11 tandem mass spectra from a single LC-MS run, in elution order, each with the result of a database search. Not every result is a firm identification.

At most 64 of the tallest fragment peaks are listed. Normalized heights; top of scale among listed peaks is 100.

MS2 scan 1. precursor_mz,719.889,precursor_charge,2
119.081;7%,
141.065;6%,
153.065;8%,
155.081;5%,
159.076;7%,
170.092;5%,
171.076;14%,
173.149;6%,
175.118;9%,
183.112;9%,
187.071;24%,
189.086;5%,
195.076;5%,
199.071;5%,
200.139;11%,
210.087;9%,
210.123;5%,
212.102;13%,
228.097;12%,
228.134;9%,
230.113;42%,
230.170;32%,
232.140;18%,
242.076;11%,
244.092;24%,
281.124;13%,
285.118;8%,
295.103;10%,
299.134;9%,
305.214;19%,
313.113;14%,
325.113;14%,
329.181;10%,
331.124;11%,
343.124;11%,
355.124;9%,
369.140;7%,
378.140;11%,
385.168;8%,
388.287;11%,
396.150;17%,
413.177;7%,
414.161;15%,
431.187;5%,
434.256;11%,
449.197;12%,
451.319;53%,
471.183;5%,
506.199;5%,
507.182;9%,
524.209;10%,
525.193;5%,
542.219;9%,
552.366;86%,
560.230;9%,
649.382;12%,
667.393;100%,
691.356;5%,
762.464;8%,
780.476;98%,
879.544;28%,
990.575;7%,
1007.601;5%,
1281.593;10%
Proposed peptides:
1. ADGSTQVIDTK(tmtpro) | 0.99
Modifications: a TMTpro tag on K11
Organism: Mus musculus
Residues whose order the peaks leave open: A1-D2
Ion assignments: 667.393 -> y3, 780.476 -> y4, 552.366 -> y2, 451.319 -> y1, 230.113 -> TQ internal, 879.544 -> y5, 244.092 -> b3, 187.071 -> b2, 305.214 -> intact tag, 414.161 -> b5-H2O, 313.113 -> b4-H2O, 171.076 -> ST-H2O internal, 212.102 -> TQ-H2O internal, 649.382 -> y3-H2O, 200.139 -> QV-CO internal, 331.124 -> b4, 329.181 -> TQV internal, 560.230 -> b6, 228.134 -> QV internal, 542.219 -> b6-H2O, 762.464 -> y4-H2O, 159.076 -> a2, 990.575 -> y6-NH3, 189.086 -> ST internal, 1007.601 -> y6

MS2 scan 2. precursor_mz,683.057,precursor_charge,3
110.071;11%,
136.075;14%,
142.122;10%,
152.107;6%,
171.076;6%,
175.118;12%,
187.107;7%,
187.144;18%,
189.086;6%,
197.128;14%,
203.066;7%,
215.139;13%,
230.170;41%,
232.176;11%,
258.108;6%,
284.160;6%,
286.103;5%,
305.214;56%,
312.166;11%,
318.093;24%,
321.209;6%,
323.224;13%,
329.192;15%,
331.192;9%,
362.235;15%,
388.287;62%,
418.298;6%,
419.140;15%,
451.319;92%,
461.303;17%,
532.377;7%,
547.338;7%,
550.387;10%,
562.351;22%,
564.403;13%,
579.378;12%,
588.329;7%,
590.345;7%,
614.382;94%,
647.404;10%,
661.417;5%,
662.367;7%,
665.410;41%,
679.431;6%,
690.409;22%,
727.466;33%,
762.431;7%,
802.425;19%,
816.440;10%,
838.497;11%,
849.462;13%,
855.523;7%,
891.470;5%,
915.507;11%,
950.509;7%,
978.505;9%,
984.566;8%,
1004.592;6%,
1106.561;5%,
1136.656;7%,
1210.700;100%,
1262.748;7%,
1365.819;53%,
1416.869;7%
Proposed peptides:
1. LTSDDVK(tmtpro)EQIYK(tmtpro) | 0.99
Modifications: a TMTpro tag on K7 and a TMTpro tag on K12
Organism: Mus musculus
Residues whose order the peaks leave open: L1-T2, S3-V6
Ion assignments: 614.382 -> y2, 451.319 -> y1, 305.214 -> intact tag, 727.466 -> y3, 318.093 -> SDD internal, 690.409 -> K(tmtpro)EQ internal, 187.144 -> a2, 419.140 -> TSDD internal, 136.075 -> immonium Y, 197.128 -> b2-H2O, 215.139 -> b2, 838.497 -> y4-NH3, 647.404 -> DVK(tmtpro) internal, 984.566 -> y5, 1416.869 -> y6, 762.431 -> DDVK(tmtpro) internal, 855.523 -> y4, 284.160 -> b3-H2O, 661.417 -> VK(tmtpro)E internal

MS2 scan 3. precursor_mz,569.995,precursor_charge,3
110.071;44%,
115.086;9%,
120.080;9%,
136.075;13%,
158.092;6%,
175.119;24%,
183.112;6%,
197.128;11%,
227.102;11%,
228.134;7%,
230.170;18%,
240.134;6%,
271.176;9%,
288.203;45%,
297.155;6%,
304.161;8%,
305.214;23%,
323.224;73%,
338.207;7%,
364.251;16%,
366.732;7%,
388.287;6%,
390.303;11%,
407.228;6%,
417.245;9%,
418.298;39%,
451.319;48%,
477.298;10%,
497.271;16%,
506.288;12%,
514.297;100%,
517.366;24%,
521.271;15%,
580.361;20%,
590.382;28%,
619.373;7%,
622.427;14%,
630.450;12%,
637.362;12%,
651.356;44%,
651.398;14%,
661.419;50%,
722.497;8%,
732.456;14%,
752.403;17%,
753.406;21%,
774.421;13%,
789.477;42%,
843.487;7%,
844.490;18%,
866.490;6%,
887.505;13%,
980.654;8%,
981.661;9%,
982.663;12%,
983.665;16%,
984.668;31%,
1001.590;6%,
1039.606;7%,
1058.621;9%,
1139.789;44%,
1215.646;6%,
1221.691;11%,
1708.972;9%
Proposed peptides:
1. (tmtpro)-QLLN(-nh3)SITHPEIR | 0.35
2. (tmtpro)-Q(-nh3)LLNSITHPEIR | 0.35
Same sequence; the site is what is uncertain.
Ion assignments (first sequence): 514.297 -> y4, 288.203 -> y2, 651.356 -> y5, 110.071 -> immonium H, 175.119 -> y1, 305.214 -> intact tag, 752.403 -> y6, 497.271 -> y4-NH3, 637.362 -> b9-H2O++, 271.176 -> y2-NH3, 417.245 -> y3, 843.487 -> b5, 1039.606 -> b7-H2O, 158.092 -> y1-NH3

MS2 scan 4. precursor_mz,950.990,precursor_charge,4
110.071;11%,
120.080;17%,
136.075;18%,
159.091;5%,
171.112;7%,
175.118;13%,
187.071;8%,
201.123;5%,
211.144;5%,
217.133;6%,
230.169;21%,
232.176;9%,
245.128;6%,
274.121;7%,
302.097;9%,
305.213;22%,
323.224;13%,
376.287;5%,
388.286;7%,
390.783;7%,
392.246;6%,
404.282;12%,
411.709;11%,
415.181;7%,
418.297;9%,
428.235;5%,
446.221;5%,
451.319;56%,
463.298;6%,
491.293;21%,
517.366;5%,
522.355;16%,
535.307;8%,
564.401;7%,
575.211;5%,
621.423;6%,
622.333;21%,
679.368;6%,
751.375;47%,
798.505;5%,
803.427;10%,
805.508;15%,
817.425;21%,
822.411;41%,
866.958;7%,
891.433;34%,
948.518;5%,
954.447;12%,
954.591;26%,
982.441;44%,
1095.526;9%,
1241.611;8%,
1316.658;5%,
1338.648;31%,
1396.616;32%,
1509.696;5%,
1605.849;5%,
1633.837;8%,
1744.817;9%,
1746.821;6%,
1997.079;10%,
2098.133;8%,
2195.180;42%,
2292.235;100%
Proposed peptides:
1. (tmtpro)-WMEAC(cam)LGEDLPPTTELEEGLRN(deam)GVYLAK(tmtpro) | 0.95
Modifications: a TMTpro tag on the N-terminus, carbamidomethylation on C5, deamidation on N22 and a TMTpro tag on K28
Residues whose order the peaks leave open: G7-D9, E15-R21, G23-V24, Y25-L26
Ion assignments: 2292.235 -> y18, 451.319 -> y1, 751.375 -> b3, 982.441 -> b5, 2195.180 -> y17, 822.411 -> b4, 1396.616 -> b9, 954.591 -> y6, 305.213 -> intact tag, 622.333 -> b2, 491.293 -> b1, 136.075 -> immonium Y, 522.355 -> y2, 954.447 -> a5, 1997.079 -> y15, 302.097 -> GED internal, 1095.526 -> b6, 2098.133 -> y16, 535.307 -> y7++, 187.071 -> GE internal, 415.181 -> LGED internal, 274.121 -> C(cam)L internal, 171.112 -> LG internal, 463.298 -> a1, 948.518 -> y14++, 798.505 -> y4, 1509.696 -> b10, 211.144 -> LP internal, 159.091 -> immonium W

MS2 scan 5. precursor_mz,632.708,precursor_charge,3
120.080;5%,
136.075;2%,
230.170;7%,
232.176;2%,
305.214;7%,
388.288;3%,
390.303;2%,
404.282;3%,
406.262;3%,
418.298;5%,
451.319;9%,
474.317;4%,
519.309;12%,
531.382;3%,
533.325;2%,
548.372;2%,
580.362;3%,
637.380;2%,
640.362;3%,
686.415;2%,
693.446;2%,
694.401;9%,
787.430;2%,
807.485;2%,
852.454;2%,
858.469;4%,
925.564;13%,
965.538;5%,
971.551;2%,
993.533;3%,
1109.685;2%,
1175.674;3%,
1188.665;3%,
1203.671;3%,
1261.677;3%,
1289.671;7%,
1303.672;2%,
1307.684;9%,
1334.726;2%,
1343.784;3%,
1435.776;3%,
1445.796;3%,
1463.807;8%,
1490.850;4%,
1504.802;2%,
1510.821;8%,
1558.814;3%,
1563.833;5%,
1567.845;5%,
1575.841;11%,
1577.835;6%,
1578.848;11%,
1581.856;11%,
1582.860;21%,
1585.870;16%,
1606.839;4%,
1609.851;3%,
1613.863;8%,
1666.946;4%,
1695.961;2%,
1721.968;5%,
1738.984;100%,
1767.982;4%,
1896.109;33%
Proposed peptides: unassigned

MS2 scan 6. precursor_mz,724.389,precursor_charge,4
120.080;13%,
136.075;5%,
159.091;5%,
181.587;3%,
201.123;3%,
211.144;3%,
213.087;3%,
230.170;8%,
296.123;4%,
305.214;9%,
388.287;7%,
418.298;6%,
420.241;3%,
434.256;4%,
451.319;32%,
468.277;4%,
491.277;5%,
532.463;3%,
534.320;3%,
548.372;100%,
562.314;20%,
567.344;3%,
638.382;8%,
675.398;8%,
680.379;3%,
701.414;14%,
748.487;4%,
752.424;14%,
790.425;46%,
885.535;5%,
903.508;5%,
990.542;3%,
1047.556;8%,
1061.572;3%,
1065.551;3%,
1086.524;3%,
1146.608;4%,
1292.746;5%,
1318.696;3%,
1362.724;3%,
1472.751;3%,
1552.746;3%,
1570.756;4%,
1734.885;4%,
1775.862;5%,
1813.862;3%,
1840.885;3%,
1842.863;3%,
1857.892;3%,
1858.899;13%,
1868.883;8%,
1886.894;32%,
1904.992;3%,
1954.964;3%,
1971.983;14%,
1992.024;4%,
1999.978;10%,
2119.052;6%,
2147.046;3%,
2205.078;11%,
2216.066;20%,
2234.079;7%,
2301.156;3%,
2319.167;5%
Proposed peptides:
1. (tmtpro)-EGALDLSGLSAVDTSQLFSIPK(tmtpro) + a calcium ion in place of two protons (+37.947 Da) (site open) | 0.90
Organism: Mus musculus
Ion assignments: 548.372 -> y2, 790.425 -> b5, 1886.894 -> b16, 451.319 -> y1, 2216.066 -> b19-H2O, 562.314 -> b3, 1971.983 -> a17, 120.080 -> immonium F, 1858.899 -> a16, 1999.978 -> b17, 305.214 -> intact tag, 675.398 -> b4, 1868.883 -> b16-H2O, 1047.556 -> b8, 2234.079 -> b19, 2119.052 -> a18, 491.277 -> b2, 903.508 -> b6, 434.256 -> b1, 748.487 -> y4, 1570.756 -> b13, 1734.885 -> y13, 1992.024 -> y16, 2147.046 -> b18, 990.542 -> b7, 201.123 -> LS internal, 534.320 -> a3, 1552.746 -> b13-H2O, 1904.992 -> y15, 211.144 -> IP internal

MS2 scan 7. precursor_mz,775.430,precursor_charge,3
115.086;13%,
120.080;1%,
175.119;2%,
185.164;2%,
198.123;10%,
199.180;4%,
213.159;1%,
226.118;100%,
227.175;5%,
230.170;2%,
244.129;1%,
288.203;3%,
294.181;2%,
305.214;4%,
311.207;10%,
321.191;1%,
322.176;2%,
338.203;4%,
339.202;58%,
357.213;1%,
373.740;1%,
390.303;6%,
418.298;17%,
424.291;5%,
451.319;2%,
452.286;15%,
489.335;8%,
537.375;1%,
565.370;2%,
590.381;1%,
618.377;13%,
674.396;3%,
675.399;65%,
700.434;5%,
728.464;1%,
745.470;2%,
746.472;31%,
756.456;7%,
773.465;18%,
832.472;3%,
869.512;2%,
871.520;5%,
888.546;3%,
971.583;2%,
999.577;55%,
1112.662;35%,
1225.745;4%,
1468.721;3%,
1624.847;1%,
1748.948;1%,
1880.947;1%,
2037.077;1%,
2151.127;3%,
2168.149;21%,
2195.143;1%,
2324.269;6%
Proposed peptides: not identified

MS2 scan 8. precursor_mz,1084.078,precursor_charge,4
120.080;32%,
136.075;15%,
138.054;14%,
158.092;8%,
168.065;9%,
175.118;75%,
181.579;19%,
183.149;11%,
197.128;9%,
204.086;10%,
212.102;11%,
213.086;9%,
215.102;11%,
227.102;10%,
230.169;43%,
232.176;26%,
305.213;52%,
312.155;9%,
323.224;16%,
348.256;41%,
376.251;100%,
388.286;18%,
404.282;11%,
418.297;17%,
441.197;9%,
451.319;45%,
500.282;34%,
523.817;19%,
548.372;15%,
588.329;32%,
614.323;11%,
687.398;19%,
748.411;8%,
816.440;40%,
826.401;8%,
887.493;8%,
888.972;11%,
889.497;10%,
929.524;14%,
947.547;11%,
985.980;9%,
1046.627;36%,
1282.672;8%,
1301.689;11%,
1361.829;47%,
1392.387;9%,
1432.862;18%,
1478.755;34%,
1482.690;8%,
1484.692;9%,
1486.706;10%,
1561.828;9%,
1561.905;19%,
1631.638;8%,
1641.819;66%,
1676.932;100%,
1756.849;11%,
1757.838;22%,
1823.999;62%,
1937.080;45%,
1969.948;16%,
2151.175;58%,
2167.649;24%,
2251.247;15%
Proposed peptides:
1. (tmtpro)-APDVELK(tmtpro)AEDFIVDVINVDYGMEDK(tmtpro)NPIDR isolated at M+1 | 0.98
Modifications: a TMTpro tag on the N-terminus, a TMTpro tag on K7 and a TMTpro tag on K25
Organism: Mus musculus
Residues whose order the peaks leave open: P2-D3, V13-D14, V15-I16, N17-V18, G21-D24, P27-D29
Ion assignments: 376.251 -> b1, 1676.932 -> b10, 175.118 -> y1, 1641.819 -> y11, 1823.999 -> b11, 2151.175 -> b14, 305.213 -> intact tag, 1361.829 -> b7, 1937.080 -> b12, 348.256 -> a1, 816.440 -> b5, 1046.627 -> y6, 500.282 -> y4, 1478.755 -> y10, 120.080 -> immonium F, 588.329 -> b3, 1757.838 -> y12 isotope, 1561.905 -> b9, 687.398 -> b4, 523.817 -> y6++, 1432.862 -> b8, 1969.948 -> y14, 136.075 -> immonium Y, 929.524 -> b6, 212.102 -> NP internal, 1756.849 -> y12, 215.102 -> DV internal, 614.323 -> y5, 312.155 -> PDV internal, 441.197 -> PDVE internal, 213.086 -> PD internal, 158.092 -> y1-NH3, 748.411 -> K(tmtpro)AED internal

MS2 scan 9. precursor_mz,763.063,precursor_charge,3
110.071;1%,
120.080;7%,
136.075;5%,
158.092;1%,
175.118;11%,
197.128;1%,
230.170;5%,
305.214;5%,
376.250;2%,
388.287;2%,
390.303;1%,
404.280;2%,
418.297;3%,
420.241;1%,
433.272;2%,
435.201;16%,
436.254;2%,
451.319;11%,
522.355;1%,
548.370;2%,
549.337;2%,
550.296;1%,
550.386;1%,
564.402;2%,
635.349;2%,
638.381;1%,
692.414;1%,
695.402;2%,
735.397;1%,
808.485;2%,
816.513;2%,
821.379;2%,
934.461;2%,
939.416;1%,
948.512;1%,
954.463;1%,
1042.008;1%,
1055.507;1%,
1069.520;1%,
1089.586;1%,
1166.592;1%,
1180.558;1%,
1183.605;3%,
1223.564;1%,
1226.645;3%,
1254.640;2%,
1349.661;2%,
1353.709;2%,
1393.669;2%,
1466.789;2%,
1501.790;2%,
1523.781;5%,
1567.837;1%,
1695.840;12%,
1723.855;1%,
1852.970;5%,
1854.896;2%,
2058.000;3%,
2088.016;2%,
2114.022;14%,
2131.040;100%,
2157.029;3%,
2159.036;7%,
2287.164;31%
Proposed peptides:
1. (tmtpro)-QMAEIAVNAVLTVADMER with a sodium ion in place of a proton (+21.982 Da); the site is not settled | 0.90
Organism: Mus musculus
Ion assignments: 2287.164 -> parent, 435.201 -> y3, 175.118 -> y1, 305.214 -> intact tag, 1852.970 -> b15, 1226.645 -> a9, 1183.605 -> b8, 1254.640 -> b9, 433.272 -> b1, 934.461 -> y8, 1353.709 -> b10, 821.379 -> y7, 1854.896 -> y17, 635.349 -> b3, 1466.789 -> b11, 1501.790 -> y14, 1723.855 -> y16, 1567.837 -> b12, 158.092 -> y1-NH3

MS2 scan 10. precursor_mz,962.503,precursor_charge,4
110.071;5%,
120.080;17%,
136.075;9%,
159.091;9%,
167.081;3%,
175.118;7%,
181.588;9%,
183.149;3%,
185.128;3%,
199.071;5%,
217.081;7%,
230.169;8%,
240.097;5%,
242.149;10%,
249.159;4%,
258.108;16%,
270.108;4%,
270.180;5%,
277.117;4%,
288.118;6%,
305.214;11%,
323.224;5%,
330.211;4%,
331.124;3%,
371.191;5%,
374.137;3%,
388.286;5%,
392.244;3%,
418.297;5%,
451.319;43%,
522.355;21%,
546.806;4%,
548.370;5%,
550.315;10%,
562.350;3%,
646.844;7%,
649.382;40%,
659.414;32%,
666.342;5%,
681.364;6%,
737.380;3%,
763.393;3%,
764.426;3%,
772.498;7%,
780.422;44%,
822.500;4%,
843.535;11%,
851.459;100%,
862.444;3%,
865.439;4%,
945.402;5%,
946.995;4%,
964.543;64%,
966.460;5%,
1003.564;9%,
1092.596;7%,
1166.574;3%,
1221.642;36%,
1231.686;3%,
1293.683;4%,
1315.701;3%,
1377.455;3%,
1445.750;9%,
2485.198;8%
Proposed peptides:
1. (tmtpro)-SSAVMALQEASEAYLVGLFEDTNLC(cam)AIHAK(tmtpro) | 0.99
Modifications: a TMTpro tag on the N-terminus, carbamidomethylation on C25 and a TMTpro tag on K30
Residues whose order the peaks leave open: S2-A3, A10-V16, G17-L24
Ion assignments: 851.459 -> b6, 964.543 -> b7, 780.422 -> b5, 451.319 -> y1, 649.382 -> b4, 1221.642 -> b9, 659.414 -> y3, 522.355 -> y2, 120.080 -> immonium F, 258.108 -> QE internal, 843.535 -> y5, 305.214 -> intact tag, 550.315 -> b3, 242.149 -> LQ internal, 1003.564 -> y6, 136.075 -> immonium Y, 217.081 -> SE internal, 1092.596 -> b8, 772.498 -> y4, 288.118 -> EAS internal, 110.071 -> immonium H, 199.071 -> SE-H2O internal, 371.191 -> LQE internal, 270.180 -> LVG internal, 240.097 -> QE-H2O internal, 330.211 -> y3++, 270.108 -> EAS-H2O internal, 946.995 -> y14++, 277.117 -> FE internal, 185.128 -> AL internal, 392.244 -> b1, 331.124 -> DTN internal

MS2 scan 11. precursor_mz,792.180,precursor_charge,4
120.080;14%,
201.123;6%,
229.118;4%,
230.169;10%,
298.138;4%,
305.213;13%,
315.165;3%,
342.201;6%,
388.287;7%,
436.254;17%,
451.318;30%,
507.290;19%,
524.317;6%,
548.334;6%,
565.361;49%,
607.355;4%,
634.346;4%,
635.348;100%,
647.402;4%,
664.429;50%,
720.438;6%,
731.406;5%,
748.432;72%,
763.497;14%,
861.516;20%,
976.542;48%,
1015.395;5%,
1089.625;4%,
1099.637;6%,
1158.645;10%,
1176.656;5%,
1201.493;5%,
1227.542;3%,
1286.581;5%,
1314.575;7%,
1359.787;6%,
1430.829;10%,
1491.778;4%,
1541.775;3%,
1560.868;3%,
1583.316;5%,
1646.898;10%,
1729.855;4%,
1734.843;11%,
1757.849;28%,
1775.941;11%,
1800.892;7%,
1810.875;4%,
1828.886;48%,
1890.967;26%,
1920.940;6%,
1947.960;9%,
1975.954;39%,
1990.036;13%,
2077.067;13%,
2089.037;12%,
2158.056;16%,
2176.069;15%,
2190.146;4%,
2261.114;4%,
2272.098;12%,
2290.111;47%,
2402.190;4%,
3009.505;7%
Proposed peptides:
1. (tmtpro)-MAQLLDLSVDESEAFLSNLVVNK(tmtpro) and a sodium ion in place of a proton (+21.982 Da), position not fixed by the fragments | 0.90
Organism: Mus musculus
Ion assignments: 635.348 -> b3, 748.432 -> b4, 664.429 -> y3, 565.361 -> y2, 976.542 -> b6, 1828.886 -> b14, 2290.111 -> b18, 1975.954 -> b15, 451.318 -> y1, 1757.849 -> b13, 1890.967 -> y14, 861.516 -> b5, 507.290 -> b2, 436.254 -> b1, 2158.056 -> b17-H2O, 2176.069 -> b17, 763.497 -> y4, 120.080 -> immonium F, 2077.067 -> y16, 1990.036 -> y15, 305.213 -> intact tag, 2089.037 -> b16, 2272.098 -> b18-H2O, 1775.941 -> y13, 1158.645 -> b8-H2O, 1947.960 -> a15, 1800.892 -> a14, 342.201 -> LLD internal, 548.334 -> y2-NH3, 201.123 -> LS internal, 720.438 -> a4, 731.406 -> b4-NH3, 1176.656 -> b8, 1810.875 -> b14-H2O, 229.118 -> LD internal, 1089.625 -> b7, 607.355 -> a3, 647.402 -> y3-NH3, 2190.146 -> y17, 1729.855 -> a13, 1541.775 -> b11, 315.165 -> LSN internal

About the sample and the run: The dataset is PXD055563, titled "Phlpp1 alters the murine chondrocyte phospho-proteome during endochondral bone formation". The sample was taken from Mus musculus. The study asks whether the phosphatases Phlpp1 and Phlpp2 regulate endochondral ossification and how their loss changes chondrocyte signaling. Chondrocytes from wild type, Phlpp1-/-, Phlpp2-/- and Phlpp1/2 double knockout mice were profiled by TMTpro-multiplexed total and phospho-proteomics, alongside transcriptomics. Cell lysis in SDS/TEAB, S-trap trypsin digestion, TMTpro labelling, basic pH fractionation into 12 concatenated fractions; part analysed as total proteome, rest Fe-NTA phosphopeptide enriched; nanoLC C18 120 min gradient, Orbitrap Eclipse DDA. Recorded for this sample: material: chondrocytes; extract: total protein (unenriched); fraction: 11. Digestion was done with trypsin.